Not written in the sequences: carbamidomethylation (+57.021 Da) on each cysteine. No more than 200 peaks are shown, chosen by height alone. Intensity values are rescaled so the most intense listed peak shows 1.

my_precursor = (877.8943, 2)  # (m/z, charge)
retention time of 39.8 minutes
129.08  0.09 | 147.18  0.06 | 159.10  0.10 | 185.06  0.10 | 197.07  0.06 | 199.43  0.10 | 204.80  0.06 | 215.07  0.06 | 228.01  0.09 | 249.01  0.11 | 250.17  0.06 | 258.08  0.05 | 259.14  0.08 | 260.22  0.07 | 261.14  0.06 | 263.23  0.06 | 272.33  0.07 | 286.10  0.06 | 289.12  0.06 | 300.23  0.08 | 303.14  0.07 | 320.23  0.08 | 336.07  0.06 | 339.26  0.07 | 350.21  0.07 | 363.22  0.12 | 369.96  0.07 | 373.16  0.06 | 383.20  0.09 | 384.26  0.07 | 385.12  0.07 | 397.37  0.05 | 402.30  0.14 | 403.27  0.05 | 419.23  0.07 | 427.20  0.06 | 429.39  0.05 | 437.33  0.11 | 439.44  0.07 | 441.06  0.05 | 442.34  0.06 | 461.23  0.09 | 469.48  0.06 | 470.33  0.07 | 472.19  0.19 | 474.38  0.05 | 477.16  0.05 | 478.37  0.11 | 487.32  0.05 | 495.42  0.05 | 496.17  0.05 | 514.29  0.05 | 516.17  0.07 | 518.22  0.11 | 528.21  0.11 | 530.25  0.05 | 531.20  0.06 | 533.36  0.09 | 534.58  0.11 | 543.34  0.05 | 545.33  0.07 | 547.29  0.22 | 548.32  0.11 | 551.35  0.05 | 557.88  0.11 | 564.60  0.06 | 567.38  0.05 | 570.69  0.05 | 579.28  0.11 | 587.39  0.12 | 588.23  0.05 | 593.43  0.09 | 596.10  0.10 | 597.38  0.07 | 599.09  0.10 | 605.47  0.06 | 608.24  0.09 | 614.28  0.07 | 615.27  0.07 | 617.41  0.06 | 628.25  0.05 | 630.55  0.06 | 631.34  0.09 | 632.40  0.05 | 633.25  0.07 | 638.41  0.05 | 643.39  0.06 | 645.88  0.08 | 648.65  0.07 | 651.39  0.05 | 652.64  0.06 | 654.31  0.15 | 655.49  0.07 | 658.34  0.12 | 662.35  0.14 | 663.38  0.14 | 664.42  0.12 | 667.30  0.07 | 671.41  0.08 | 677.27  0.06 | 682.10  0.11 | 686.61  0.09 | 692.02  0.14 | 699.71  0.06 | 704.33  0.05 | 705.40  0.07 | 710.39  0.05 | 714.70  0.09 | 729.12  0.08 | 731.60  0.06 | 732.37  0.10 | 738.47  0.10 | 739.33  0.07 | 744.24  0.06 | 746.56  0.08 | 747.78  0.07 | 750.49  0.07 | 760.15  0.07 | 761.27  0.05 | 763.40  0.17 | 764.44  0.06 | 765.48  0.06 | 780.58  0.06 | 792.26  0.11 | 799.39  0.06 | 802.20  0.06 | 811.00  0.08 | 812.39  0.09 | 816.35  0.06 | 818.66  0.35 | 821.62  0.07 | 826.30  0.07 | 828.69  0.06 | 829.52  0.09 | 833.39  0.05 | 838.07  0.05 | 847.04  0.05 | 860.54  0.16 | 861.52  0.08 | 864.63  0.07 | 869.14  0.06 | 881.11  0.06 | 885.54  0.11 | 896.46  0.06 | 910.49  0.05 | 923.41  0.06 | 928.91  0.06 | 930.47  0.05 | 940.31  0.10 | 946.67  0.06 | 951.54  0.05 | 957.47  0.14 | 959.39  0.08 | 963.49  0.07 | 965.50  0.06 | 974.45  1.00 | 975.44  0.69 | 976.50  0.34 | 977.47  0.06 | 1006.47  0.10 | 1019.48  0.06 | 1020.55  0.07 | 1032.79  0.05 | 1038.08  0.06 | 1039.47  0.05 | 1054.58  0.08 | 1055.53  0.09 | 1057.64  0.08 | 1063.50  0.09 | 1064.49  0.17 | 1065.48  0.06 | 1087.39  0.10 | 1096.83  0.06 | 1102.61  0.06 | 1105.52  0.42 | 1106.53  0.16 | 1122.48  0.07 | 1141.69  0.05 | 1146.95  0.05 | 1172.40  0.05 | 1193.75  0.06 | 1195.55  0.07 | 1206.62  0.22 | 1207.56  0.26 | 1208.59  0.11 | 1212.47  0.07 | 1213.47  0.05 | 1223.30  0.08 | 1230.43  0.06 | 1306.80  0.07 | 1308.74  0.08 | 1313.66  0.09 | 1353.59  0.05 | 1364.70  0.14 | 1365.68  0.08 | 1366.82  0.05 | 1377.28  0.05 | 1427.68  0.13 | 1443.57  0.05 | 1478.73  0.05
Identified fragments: 974.45 -> y8+, 975.44 -> y8+ M+1, 1105.52 -> y9+, 1206.62 -> y10+, 547.29 -> y4+, 763.40 -> y6+, 1106.53 -> y9+ M+1, 654.31 -> y11++, 957.47 -> y8-NH3+, 662.35 -> y5+, 1364.70 -> y12+, 363.22 -> a3+, 1365.68 -> y12+ M+1, 259.14 -> b2-H2O+, 419.23 -> y3+, 633.25 -> b6-NH3+, 373.16 -> b3-H2O+, 531.20 -> b5-H2O+, 764.44 -> y6+ M+1, 1478.73 -> y13+, 530.25 -> y4-NH3+
Candidate peptides:
* EFNGTTMPNTDQPFR (prob. 99%)
Modifications: none; Elemental formula: C75H111N21O26S; Precursor error: +0.6 ppm; Share of listed intensity explained: 23%; Bonds covered: 10 of 14; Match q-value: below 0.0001; From protein: Polyadenylate-binding protein RBP47C (RBP47C, Q9SX79); Organism: Arabidopsis thaliana; Residues the ladder does not order: E1-F2, P8-N9, P13-R15

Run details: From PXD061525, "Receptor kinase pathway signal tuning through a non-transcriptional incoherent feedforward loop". The material is from Arabidopsis thaliana. The study asks how CLE45 peptide signalling through the receptor kinase BAM3 regulates its downstream effector MAKR5 in Arabidopsis vascular development. MAKR5-GFP was immunoprecipitated from wild-type or bam3-2 backgrounds after mock or CLE45 treatment in three experiments (roots, seedlings, VISUAL-assay cotyledons). Interactors and MAKR5 phosphorylation were analysed by LC-MS/MS. Recorded for this sample: treatment: CLE45 peptide; material: roots; dose: 20 nM; time: 3 h treatment; extract: anti-GFP immunoprecipitate, gel lane 15-250 kDa. Digestion was done with trypsin. The data come from Orbitrap Fusion. Fragments were measured at unit resolution, so match them within 0.5 m/z.